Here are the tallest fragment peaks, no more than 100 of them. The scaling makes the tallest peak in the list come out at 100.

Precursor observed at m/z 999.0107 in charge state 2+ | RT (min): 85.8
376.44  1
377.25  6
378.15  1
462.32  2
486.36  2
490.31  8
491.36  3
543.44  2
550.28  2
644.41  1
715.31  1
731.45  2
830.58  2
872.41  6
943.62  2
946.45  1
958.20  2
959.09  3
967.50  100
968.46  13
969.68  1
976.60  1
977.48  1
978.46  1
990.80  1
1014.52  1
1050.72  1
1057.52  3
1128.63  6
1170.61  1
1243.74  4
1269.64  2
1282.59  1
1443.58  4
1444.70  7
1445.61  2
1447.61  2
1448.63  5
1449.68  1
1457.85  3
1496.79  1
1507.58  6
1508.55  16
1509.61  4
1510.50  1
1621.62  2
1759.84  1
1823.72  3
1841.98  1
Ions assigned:
* 550.28 = y4
* 1507.58 = y14
* 377.25 = b1
* 490.31 = b2
* 644.41 = b4
* 1447.61 = b12
* 967.50 = y8-NH3
* 462.32 = a2
* 378.15 = b1 iso1
* 491.36 = b2 iso1
* 968.46 = y8-NH3 iso1
Peptide candidates:
#1 (+229.16)-FIPGAALNSMTDM(+15.99)LDR | good
#2 (+229.16)-FIPGAALNSM(+15.99)TDMLDR | speculative
Mods: a TMT 6/10/11-plex tag on the N-terminus and oxidation on M13; Chemical formula: C83[13C]4H142N21[15N]O27S2; Mass error: +5.4 ppm; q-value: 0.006; From protein: Isoleucine--tRNA ligase, mitochondrial (Iars2, Q8BIJ6); Taxon: Mus musculus

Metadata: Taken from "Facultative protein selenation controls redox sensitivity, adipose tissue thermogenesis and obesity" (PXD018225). Organism of origin: Mus musculus. Proteolysis: trypsin. Fragmentation: CID; instrument: LTQ Orbitrap Velos. Fragment m/z values are accurate only to about 0.5.